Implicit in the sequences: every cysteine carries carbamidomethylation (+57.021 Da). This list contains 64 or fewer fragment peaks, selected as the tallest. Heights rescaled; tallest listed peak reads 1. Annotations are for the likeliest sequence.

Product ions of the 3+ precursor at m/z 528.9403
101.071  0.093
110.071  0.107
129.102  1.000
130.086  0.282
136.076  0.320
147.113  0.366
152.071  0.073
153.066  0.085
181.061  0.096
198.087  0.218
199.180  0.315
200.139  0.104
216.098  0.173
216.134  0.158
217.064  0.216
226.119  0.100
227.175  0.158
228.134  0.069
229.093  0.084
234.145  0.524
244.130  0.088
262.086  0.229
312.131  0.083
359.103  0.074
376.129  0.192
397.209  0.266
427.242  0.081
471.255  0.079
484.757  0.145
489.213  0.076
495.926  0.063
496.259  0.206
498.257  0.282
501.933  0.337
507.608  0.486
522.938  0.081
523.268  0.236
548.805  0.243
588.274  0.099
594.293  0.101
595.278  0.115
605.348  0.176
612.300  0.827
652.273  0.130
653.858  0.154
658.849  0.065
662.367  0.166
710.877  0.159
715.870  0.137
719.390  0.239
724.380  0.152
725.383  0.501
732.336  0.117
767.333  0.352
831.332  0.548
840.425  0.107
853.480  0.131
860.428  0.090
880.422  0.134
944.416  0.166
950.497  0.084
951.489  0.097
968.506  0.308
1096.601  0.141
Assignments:
y1+ 147.113
y2+ 234.145
y3+ 397.209
y4+ 498.257
y5+ 612.300
y6+ 725.383
y7+ 853.480
y7++ 427.242
y8+ 968.506
y8++ 484.757
y9+ 1096.601
y9++ 548.805
y10++ 605.348
y11++ 662.367
y12++ 719.390
b2+ 262.086
b3+ 376.129
b4+ 489.213
b6+ 732.336
b7+ 860.428
y1-H2O+ 129.102
y1-NH3+ 130.086
y2-H2O+ 216.134
y5-H2O+ 594.293
y5-NH3+ 595.278
y8-H2O+ 950.497
y11-NH3++ 653.858
y12-NH3++ 710.877
b2-CH4SO+ 198.087
b3-CH4SO+ 312.131
b3-NH3+ 359.103
parent-CH4SO+++ 507.608
parent-H2O+++ 522.938
parent-NH3+++ 523.268
internal NL-CO 200.139
internal NT 216.098
internal NL 228.134
internal NN 229.093
internal KD 244.130
internal NLKD 471.255
imm(Y) 136.076
y8-H2O+ isotope 951.489
ID: M(+15.99)NNLKDKINTYSK
Certainty: 0.99
Modifications: oxidation on M1
Calculated monoisotopic mass: 1583.7977 Da
Mass error: +0.8 ppm
Matched intensity: 71%
Stretches of unproven order: none

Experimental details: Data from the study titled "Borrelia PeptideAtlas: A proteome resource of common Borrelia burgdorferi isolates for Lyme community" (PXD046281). Source species: Borreliella burgdorferi. Sample conditions: run type: fraction series; strain: B31-5A4; extract: total proteome, high pH reversed-phase fractionation; fraction: fraction 13.